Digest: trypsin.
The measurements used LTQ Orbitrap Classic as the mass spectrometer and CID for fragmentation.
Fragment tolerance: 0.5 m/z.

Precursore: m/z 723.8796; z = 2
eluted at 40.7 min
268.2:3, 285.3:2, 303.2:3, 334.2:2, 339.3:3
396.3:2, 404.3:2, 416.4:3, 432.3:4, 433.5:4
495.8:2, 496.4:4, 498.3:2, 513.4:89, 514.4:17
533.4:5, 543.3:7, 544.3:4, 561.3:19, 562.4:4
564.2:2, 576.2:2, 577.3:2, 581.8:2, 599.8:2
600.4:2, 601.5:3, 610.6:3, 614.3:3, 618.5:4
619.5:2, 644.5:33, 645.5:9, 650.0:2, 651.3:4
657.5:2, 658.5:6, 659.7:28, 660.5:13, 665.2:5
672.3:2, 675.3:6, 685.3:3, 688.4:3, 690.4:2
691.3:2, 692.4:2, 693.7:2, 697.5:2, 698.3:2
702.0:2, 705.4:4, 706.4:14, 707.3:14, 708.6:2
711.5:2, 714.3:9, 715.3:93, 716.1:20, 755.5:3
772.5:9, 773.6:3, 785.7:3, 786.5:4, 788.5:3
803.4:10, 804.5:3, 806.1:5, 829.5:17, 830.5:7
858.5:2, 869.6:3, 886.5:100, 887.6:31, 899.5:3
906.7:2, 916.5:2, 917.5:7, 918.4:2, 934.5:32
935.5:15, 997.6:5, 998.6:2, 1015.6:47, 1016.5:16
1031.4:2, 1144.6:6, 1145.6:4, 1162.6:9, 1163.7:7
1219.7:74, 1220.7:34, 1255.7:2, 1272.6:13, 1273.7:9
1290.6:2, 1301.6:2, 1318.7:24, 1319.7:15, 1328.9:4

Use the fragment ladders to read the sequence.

With a charge of 2+, the precursor at m/z 723.8796 amounts to 1445.745 Da as a neutral molecule.

y-ion series, C-terminus onward, starting at 19.018 (water plus a proton):
y2 303.2: +284.2 = a gap that may be F + H, or H + M(+15.99), or K/Q + R (this step gives no order)
y3 416.4: +113.2 = L/I
y4 513.4: +97.0 = P
y5 644.5: +131.1 = M
y6 772.5: +128.0 = K/Q
y7 829.5: +57.0 = G
y8 886.5: +57.0 = G
y9 1015.6: +129.1 = E
y10 1162.6: +147.0 = F
y11 1219.7: +57.1 = G
y12 1318.7: +99.0 = V
Taking the last y ion from MH+ leaves 128.1 = K/Q

b ladder, starting at 1.007 for a proton, read from the N-terminus:
b(n) 432.3: +431.3 = a gap, left open
b(n) 561.3: +129.0 = E
b(n) 618.5: +57.2 = G
b(n) 675.3: +56.8 = G
b(n) 803.4: +128.1 = K/Q
b(n) 934.5: +131.1 = M
b(n) 1272.6: +338.1 = a gap, left open
MH+ less water exceeds the last b ion by 156.1, corresponding to R

b 1272.6 plus y 303.2 differs from the neutral mass plus two protons by 128.0 = K/Q

Answer: the peptide is KVGFEGGQMPLQR, with calculated mass 1445.745 Da. Caveat: nothing in these steps tells L from I or K from Q.

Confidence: near certain
Peak labels:
| m/z | ion |
|---|---|
| 268.2 | b3-NH3 |
| 303.2 | y2 |
| 416.4 | y3 |
| 432.3 | b4 |
| 496.4 | y4-NH3 |
| 513.4 | y4 |
| 514.4 | y4 13C |
| 533.4 | a5 |
| 543.3 | b5-H2O |
| 561.3 | b5 |
| 562.4 | b5 13C |
| 600.4 | b6-H2O |
| 618.5 | b6 |
| 619.5 | b6 13C |
| 644.5 | y5 |
| 645.5 | y5 13C |
| 675.3 | b7 |
| 715.3 | parent-H2O++ |
| 755.5 | y6-NH3 |
| 772.5 | y6 |
| 773.6 | y6 13C |
| 786.5 | b8-NH3 |
| 803.4 | b8 |
| 804.5 | b8 13C |
| 829.5 | y7 |
| 830.5 | y7 13C |
| 869.6 | y8-NH3 |
| 886.5 | y8 |
| 887.6 | y8 13C |
| 916.5 | b9-H2O |
| 917.5 | b9-NH3 |
| 918.4 | b9-NH3 13C |
| 934.5 | b9 |
| 935.5 | b9 13C |
| 997.6 | y9-H2O |
| 1015.6 | y9 |
| 1016.5 | y9 13C |
| 1162.6 | y10 |
| 1163.7 | y10 13C |
| 1219.7 | y11 |
| 1220.7 | y11 13C |
| 1255.7 | b12-NH3 |
| 1272.6 | b12 |
| 1273.7 | b12 13C |
| 1318.7 | y12 |
| 1319.7 | y12 13C |